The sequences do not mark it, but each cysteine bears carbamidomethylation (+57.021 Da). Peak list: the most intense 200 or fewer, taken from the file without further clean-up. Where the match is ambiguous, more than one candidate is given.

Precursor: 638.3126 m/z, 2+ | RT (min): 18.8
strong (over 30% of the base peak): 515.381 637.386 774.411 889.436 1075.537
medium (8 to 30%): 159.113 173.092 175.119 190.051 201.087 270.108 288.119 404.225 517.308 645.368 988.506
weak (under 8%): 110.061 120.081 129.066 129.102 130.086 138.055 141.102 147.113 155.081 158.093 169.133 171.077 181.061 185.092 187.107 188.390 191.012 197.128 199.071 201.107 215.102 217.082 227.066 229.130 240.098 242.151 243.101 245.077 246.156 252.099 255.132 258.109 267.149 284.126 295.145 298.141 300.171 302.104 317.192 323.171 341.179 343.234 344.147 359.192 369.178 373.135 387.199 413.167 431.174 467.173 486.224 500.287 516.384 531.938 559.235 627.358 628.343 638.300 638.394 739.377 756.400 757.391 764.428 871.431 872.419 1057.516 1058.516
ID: AESVDEQLSAAR
Est. probability: 99%
Modifications: none; Elemental formula: C51H86N16O22; Calculated mass: 1274.6103 Da; Error: +0.3 ppm; Share of listed intensity explained: 70%; Cleavages seen: 10 of 11; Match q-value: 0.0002; Protein match: Antifreeze protein Maxi (102654146, A0A7M7H625); Organism: Apis mellifera; Residues the ladder does not order: A1-E2
What each peak is:
158.093,y1-17
159.113,int SV-28
173.092,a2
175.119,y1
187.107,int SV
199.071,int ES-18
201.087,b2
215.102,int VD
217.082,int ES
227.066,int DE-18
229.130,y2-17
240.098,int EQ-18
242.151,int QL
245.077,int DE
246.156,y2
258.109,int EQ
270.108,b3-18
288.119,b3
317.192,y3
344.147,int VDE
369.178,b4-18
373.135,int DEQ
387.199,y4-17
404.225,y4
431.174,int ESVD
500.287,y5-17
517.308,y5
627.358,y6-18
628.343,y6-17
645.368,y6
756.400,y7-18
774.411,y7
871.431,y8-18
889.436,y8
988.506,y9
1075.537,y10

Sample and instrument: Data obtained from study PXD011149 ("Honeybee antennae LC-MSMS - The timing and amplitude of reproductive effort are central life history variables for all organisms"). The biological source of the sample is Apis mellifera. Cleaved with trypsin. Acquired on Q Exactive.